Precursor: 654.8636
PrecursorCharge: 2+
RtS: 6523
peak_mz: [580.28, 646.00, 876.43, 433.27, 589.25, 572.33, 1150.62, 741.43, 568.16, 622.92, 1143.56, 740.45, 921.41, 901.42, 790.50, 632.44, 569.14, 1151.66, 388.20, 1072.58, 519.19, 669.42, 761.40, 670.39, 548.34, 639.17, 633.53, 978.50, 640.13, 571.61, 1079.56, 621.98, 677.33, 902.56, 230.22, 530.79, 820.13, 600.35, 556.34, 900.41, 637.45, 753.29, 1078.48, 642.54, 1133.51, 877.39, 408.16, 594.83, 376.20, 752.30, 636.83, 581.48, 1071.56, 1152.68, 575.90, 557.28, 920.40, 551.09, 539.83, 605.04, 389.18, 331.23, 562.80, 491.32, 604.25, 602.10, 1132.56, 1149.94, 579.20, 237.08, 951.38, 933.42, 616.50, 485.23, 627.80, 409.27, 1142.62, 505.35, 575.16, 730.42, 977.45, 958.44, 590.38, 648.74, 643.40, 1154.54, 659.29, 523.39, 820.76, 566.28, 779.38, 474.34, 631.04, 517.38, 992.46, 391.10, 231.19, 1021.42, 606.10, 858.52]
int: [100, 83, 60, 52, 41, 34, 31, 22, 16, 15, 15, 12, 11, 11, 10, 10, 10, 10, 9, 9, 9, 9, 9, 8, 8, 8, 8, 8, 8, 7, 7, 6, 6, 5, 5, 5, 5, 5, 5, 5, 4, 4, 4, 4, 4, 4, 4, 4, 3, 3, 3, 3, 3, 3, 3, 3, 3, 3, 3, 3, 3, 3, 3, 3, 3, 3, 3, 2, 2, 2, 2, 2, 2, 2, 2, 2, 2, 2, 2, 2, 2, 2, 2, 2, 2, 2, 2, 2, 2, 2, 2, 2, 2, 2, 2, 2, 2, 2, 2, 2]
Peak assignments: 646.00: precursor-H2O++, 876.43: b6, 433.27: y2, 921.41: y6, 790.50: y5, 632.44: b4, 388.20: b2, 519.19: b3, 761.40: b5, 548.34: y3, 978.50: y7, 677.33: y4, 877.39: b6 13C, 376.20: y1, 389.18: b2 13C, 331.23: b1, 491.32: a3, 933.42: b7
Call: [+229.1629]-TGMLEDGK[+229.1629] [0.99]
PTMs: a TMT 6/10/11-plex tag on the N-terminus and a TMT 6/10/11-plex tag on K8 | Molecular formula: C50[13C]8H99N11[15N]2O18S | Error: -2.6 ppm | Explained intensity: 35% | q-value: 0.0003 | Measured neutral mass: 1307.713 Da | Cleavage: one end was not made by the enzyme | Order not shown by the fragments: none

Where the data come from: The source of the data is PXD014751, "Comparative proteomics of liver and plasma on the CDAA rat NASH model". Sample source (organism): Rattus norvegicus. Conditions of this sample: strain: Han Wistar (RjHan:WI); time: 12 weeks on diet; diet: CDAA and CSAA animals mixed in one TMT plex. Protein digestion was performed with trypsin. Data were collected with CID fragmentation on Orbitrap Fusion Lumos. The fragment scans are low resolution (about ±0.5 m/z).